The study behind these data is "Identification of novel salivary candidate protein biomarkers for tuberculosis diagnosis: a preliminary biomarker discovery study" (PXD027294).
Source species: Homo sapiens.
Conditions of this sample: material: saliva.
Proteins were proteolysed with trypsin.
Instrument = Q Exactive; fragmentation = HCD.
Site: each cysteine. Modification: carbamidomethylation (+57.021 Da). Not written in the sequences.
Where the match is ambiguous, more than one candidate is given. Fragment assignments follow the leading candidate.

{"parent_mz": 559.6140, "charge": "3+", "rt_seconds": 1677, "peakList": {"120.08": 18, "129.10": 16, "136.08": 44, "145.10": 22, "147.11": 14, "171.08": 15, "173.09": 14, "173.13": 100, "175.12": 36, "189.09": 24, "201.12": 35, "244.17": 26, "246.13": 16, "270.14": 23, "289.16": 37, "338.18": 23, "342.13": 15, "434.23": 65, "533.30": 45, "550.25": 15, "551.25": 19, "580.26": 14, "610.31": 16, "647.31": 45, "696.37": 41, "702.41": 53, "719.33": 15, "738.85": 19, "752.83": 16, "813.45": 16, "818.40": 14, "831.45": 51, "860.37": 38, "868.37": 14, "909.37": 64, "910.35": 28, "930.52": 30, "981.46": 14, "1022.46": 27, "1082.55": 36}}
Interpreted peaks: y1 +R 175.12 | y4 +GTT 434.23 | y5 +V 533.30 | y6 +Y 696.37 | y10 1082.55 | y11^2 +H 610.31 | y14^2 +AEG 738.85 | b2 +TV 201.12 | b9 868.37 | b10 +L 981.46 | a2 173.13 | a3 244.17 | immonium Y 136.08
Likeliest peptide: TVAEGHGDTLYVGTTR (almost certain, 99%)
PTMs: none
Elemental formula: C71H113N21O26
Theoretical neutral mass: 1675.8166 Da
Precursor mass error: +2.1 ppm
Intensity explained: 42%
From protein: Echinoderm microtubule-associated protein-like 2 (EML2, O95834)
Organism: Homo sapiens
Order taken from the database: T1-V2, A3-G5, G7-T9, G13-T15